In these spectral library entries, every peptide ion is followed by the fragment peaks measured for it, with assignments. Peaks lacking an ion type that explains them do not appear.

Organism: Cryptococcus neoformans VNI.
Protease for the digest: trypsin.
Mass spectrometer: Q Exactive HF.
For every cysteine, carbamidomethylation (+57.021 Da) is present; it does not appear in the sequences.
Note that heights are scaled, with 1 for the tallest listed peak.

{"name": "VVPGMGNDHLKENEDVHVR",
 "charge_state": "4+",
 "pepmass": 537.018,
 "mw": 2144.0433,
 "msms": [[70.066, 0.442, "imm P"], [72.081, 0.619, "imm V"], [84.081, 0.020, "imm K-NH3"], [86.097, 0.188, "imm L/I"], [104.053, 0.177, "imm M"], [110.072, 0.049, "imm H"], [127.087, 0.030, "int PG-CO"], [155.082, 0.143, "int PG"], [171.149, 1.000, "a2"], [175.119, 0.045, "y1"], [199.144, 0.497, "b2"], [206.127, 0.037, "y3^2"], [255.661, 0.141, "y4^2"], [274.188, 0.027, "y2"], [286.122, 0.020, "int PGM"], [411.246, 0.063, "y3"], [487.484, 0.334, "y17^4"], [487.735, 0.381, "y17^4+i"], [510.315, 0.059, "y4"], [554.606, 0.020, "y14^3"], [563.286, 0.039, "y9^2"], [572.214, 0.031, "int PGMGND"], [598.285, 0.022, "y15^3"], [617.293, 0.075, "y16^3"], [625.342, 0.021, "y5"], [649.643, 0.375, "y17^3"], [688.358, 0.022, "y11^2"], [688.861, 0.025, "y11^2+i"]]}
Confidence in the match: secure, 99%

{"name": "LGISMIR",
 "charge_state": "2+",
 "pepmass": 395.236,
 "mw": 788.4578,
 "msms": [[86.097, 1.000, "imm L/I"], [143.118, 0.048, "a2"], [171.112, 0.099, "b2"], [175.119, 0.035, "y1"], [201.123, 0.020, "int IS"], [284.196, 0.014, "b3"], [288.202, 0.017, "y2"], [419.242, 0.056, "y3"], [506.275, 0.298, "y4"], [619.358, 0.101, "y5"], [676.380, 0.212, "y6"]]}
Confidence in the match: secure, 99%

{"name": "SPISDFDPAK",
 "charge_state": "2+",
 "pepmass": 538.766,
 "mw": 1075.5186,
 "msms": [[60.045, 0.031, "a1"], [70.066, 0.273, "imm P"], [84.081, 0.021, "imm K-NH3"], [86.097, 1.000, "imm L/I"], [120.081, 0.012, "imm F"], [129.102, 0.071, "y1-H2O"], [130.086, 0.038, "y1-NH3"], [141.102, 0.011, "int PA-CO"], [147.113, 0.149, "y1"], [157.097, 0.442, "a2"], [169.097, 0.026, "int PA"], [183.149, 0.129, "int PI-CO"], [185.092, 0.568, "b2"], [201.123, 0.035, "y2-NH3"], [211.144, 0.084, "int PI"], [218.149, 0.032, "y2"], [270.181, 0.011, "a3"], [280.165, 0.049, "b3-H2O"], [297.192, 0.021, "y3-H2O"], [298.175, 0.188, "b3"], [315.202, 0.668, "y3"], [367.197, 0.026, "b4-H2O"], [385.207, 0.055, "b4"], [413.202, 0.022, "y4-NH3"], [430.228, 0.033, "y4"], [446.723, 0.012, "y8^2"], [465.161, 0.027, "int SDFD"], [482.224, 0.021, "b5-H2O"], [495.249, 0.152, "y9^2"], [500.233, 0.031, "b5"], [529.762, 0.019, "precursor-H2O^2"], [577.297, 0.089, "y5"], [675.297, 0.036, "y6-NH3"], [692.324, 0.089, "y6"], [762.328, 0.056, "b7"], [779.355, 0.305, "y7"], [892.438, 0.068, "y8"]]}
Confidence in the match: secure, 99%

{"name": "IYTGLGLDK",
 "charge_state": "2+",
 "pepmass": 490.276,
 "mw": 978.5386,
 "msms": [[74.060, 0.017, "imm T"], [84.081, 0.017, "imm K-NH3"], [86.097, 1.000, "imm L/I"], [129.102, 0.036, "y1-H2O"], [130.086, 0.013, "y1-NH3"], [136.075, 0.243, "imm Y"], [143.118, 0.021, "int GL-CO"], [147.112, 0.040, "y1"], [171.112, 0.017, "int GL"], [249.159, 0.383, "a2"], [262.139, 0.023, "y2"], [265.118, 0.012, "int YT"], [277.154, 0.116, "b2"], [424.728, 0.031, "y8-H2O^2"], [432.245, 0.030, "y4"], [481.270, 0.060, "precursor-H2O^2"], [545.327, 0.014, "y5"], [602.349, 0.052, "y6"], [700.397, 0.012, "b7-H2O"], [703.396, 0.204, "y7"], [848.447, 0.011, "y8-H2O"], [866.459, 0.021, "y8"]]}
Confidence in the match: secure, 99%